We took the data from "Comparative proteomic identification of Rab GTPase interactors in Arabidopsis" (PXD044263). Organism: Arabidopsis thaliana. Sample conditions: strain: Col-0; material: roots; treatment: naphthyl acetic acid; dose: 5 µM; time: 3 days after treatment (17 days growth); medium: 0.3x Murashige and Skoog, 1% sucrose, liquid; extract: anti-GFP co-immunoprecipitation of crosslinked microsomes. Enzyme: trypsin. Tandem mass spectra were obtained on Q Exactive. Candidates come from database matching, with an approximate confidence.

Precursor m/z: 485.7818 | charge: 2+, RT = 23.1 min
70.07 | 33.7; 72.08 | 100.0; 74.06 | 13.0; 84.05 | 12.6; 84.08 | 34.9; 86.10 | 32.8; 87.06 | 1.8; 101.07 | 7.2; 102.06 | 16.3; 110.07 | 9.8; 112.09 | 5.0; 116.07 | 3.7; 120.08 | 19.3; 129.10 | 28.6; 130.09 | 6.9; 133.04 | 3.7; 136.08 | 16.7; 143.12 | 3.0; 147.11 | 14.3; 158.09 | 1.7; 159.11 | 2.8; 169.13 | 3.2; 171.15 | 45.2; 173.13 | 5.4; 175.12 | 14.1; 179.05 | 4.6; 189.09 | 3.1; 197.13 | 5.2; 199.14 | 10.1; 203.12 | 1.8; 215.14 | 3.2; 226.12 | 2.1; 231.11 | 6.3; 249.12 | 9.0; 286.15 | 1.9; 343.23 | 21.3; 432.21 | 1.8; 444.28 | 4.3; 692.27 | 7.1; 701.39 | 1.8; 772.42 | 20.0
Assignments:
  147.11 y1
  343.23 y3
  444.28 y4
  701.39 y6
  772.42 y7
  199.14 b2
  129.10 y1-H2O
  130.09 y1-NH3
  171.15 a2
  169.13 internal-PV-CO
  197.13 internal-PV
  70.07 P immonium
  72.08 V immonium
  74.06 T immonium
  84.05 E-H2O immonium
  84.08 K-NH3 immonium
  101.07 Q immonium
  102.06 E immonium
Plausible peptides:
1. VVAEQTPVK: confident
PTMs: none; Formula: C43H75N11O14; Precursor mass error: -0.5 ppm; Matched intensity: 70%; Backbone bonds with an ion: 5 of 8; Protein: Protein PIN-LIKES 2 (PILS2, Q9C999); Position in protein: 276-284; Taxon: Arabidopsis thaliana; Neutral mass: 969.549 Da